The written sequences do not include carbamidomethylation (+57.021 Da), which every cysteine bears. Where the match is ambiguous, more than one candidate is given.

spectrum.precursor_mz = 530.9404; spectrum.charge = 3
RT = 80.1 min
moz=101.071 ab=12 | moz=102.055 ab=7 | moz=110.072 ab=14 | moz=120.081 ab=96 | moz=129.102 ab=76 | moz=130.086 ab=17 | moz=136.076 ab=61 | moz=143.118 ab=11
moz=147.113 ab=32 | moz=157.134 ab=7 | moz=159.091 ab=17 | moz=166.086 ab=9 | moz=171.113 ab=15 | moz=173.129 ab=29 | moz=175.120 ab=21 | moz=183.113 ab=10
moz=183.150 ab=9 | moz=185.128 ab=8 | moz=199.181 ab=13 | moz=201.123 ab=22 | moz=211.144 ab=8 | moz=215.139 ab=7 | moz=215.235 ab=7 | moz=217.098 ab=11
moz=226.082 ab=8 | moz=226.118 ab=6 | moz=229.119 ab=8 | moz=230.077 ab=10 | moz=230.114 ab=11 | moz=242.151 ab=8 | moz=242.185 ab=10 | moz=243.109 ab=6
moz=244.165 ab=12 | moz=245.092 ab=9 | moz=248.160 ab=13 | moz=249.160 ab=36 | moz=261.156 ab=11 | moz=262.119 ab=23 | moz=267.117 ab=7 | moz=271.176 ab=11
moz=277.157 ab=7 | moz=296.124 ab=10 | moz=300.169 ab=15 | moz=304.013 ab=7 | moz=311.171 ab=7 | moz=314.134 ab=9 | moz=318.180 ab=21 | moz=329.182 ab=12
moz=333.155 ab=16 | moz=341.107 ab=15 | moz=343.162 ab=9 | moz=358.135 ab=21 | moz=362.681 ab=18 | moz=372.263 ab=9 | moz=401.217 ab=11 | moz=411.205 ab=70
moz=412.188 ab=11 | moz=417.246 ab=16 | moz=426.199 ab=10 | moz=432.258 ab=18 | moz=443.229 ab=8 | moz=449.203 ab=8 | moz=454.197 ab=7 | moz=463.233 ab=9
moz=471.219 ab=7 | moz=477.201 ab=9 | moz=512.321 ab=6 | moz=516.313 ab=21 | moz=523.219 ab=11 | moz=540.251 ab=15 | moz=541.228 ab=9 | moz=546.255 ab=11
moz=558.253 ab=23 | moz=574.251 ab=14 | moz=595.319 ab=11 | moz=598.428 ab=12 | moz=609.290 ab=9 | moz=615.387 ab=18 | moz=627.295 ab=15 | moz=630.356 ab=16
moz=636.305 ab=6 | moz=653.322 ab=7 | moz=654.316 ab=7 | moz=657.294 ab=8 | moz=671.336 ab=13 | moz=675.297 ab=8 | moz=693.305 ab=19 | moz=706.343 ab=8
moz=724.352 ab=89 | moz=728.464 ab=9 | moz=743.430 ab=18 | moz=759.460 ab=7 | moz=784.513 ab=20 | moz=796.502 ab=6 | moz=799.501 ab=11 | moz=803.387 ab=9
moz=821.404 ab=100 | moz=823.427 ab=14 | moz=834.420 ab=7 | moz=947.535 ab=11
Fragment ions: 147.113 y1; 248.160 y2; 627.295 y5; 724.352 y6; 362.681 y6^2+; 821.404 y7; 411.205 y7^2+; 201.123 b2; 329.182 b3; 443.229 b4; 558.253 b5; 671.336 b6; 129.102 y1-H2O; 130.086 y1-NH3; 609.290 y5-H2O; 706.343 y6-H2O; 803.387 y7-H2O; 183.113 b2-H2O; 311.171 b3-H2O; 426.199 b4-NH3; 541.228 b5-NH3; 653.322 b6-H2O; 654.316 b6-NH3; 173.129 a2; 296.124 internal PSE-H2O; 314.134 internal PSE; 343.162 internal NDL; 358.135 internal QND; 471.219 internal LQND; 477.201 internal PSEY; 574.251 internal PPSEY; 675.297 internal PPSEYT; 101.071 Imm-Q; 102.055 Imm-E; 136.076 Imm-Y
Call: SLQNDLVPPSEYTK - confident
Modifications: none | Precursor error: +3.6 ppm | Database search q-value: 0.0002 | Precursor neutral mass: 1589.799 Da | Order not fixed by the main ion series: S1-L2, S10-Y12

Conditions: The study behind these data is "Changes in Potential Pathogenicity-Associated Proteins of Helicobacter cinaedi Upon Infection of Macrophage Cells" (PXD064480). This sample is of Helicobacter cinaedi CCUG 18818 = ATCC BAA-847 origin. The sample: strain: ATCC BAA-847. Digested with trypsin. The experiment used Q Exactive HF as its mass spectrometer.